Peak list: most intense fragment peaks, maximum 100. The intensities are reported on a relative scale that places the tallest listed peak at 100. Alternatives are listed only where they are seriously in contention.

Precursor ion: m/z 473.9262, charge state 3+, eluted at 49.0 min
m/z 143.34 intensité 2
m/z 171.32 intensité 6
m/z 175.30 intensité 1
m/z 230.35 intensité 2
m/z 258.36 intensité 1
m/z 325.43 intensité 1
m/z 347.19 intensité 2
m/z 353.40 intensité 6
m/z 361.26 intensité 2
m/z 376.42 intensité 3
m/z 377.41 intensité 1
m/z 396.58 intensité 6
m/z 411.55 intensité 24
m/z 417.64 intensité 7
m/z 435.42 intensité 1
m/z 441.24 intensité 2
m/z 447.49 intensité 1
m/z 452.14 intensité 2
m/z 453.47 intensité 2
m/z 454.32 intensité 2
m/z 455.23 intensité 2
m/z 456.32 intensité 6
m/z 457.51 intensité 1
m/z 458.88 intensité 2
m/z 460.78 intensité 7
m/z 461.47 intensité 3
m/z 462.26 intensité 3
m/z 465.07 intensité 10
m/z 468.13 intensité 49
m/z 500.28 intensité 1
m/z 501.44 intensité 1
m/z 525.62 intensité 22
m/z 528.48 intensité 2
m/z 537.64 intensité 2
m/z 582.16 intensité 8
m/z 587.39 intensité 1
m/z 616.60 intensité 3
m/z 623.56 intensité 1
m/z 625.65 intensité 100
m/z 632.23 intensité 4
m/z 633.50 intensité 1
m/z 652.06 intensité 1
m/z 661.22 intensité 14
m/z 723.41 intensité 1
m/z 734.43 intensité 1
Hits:
  VASLEESK[TMT6plex]GDR [99%]
Chemical formula: C56[13C]4H103N16[15N]O22
Precursor mass error: -0.0 ppm
Matched intensity: 73%
Bonds covered: 7 of 10
Species: Mus musculus
Residues the ladder does not order: S7-K8, G9-R11
Annotated peaks:
347.19 → y3+
396.58 → y5++
411.55 → y9-H2O+++ or y9-NH3+++
460.78 → y6++
468.13 → parent-H2O+++
525.62 → y7++
537.64 → b8++
582.16 → y8++
625.65 → y9++
661.22 → y10++

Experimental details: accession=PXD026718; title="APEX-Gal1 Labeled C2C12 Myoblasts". The sample was taken from Mus musculus. Sample details: strain: C2C12; material: myoblast cells; treatment: APEX-galectin-1 proximity labeling; extract: streptavidin enrichment of biotinylated proteins. Protein cleavage by trypsin. These are CID spectra acquired on Orbitrap Fusion. Expect fragment mass errors of up to 0.5 m/z.